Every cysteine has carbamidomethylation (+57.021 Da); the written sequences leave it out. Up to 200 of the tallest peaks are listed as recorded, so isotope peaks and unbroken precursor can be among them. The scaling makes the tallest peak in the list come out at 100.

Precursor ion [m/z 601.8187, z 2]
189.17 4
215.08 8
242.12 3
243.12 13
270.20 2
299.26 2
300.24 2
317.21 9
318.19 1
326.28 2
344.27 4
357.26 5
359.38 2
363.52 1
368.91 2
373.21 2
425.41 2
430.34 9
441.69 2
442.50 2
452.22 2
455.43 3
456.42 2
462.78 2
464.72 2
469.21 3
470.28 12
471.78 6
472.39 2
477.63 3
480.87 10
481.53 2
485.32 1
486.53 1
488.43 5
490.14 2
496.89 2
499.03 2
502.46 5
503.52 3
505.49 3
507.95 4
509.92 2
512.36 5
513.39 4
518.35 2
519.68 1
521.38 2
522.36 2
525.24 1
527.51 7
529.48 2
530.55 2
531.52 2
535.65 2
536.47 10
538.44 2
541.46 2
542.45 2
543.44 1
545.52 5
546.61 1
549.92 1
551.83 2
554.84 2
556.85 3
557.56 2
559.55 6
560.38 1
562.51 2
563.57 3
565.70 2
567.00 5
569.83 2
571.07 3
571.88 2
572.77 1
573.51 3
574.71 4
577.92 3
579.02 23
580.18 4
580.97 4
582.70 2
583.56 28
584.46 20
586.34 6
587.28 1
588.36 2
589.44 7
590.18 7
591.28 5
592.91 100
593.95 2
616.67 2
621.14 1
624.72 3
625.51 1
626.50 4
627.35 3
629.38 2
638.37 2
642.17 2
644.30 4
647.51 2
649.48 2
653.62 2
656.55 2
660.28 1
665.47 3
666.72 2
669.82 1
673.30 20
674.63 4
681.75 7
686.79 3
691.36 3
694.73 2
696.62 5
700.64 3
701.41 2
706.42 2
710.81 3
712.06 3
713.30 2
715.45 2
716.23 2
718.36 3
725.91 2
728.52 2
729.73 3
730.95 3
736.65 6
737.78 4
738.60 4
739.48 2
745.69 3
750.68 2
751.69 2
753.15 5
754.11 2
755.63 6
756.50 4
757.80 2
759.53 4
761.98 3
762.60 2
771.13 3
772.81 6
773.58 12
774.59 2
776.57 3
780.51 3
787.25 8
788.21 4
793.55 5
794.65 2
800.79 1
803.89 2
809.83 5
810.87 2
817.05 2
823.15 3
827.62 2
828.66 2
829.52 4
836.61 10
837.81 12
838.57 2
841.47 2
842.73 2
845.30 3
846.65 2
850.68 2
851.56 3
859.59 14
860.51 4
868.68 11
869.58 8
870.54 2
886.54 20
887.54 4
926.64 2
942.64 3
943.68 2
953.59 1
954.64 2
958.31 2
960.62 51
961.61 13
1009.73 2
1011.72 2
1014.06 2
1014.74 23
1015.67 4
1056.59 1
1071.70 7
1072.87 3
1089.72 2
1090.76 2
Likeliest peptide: LETWNELKGL (0.99)
PTMs: none
Theoretical neutral mass: 1201.6343 Da
Mass error: -9.5 ppm
Intensity explained: 38%
From protein: Uncharacterized protein YuaE (yuaE, O32078)
Termini: one end was not made by the enzyme
Stretches of unproven order: G9-L10
Fragment ions: 189.17 y2 +GL, 317.21 y3 +K, 430.34 y4 +L, 673.30 y6 +NE, 859.59 y7 +W, 960.62 y8 +T, 480.87 y8^2+, 1089.72 y9 +E, 243.12 b2 +LE, 344.27 b3 +T, 644.30 b5 +WN, 773.58 b6 +E, 886.54 b7 +L, 1014.74 b8 +K, 541.46 y5-18, 942.64 y8-18, 512.36 b4-18, 868.68 b7-18, 536.47 b9^2+ or y9-18^2+, 592.91 precursor-18^2+, 774.59 b6 isotope, 860.51 y7 isotope, 887.54 b7 isotope, 961.61 y8 isotope, 1015.67 b8 isotope, 1090.76 y9 isotope

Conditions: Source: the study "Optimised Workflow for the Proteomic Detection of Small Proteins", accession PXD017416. Origin (species): Bacillus subtilis subsp. subtilis str. 168. Sample details: strain: 168 trp+; material: cells (intracellular proteins); extract: Arg-C digest; method: LTQ Orbitrap Elite, CID. The experiment used CID for fragmentation. Fragment tolerance: 0.5 m/z.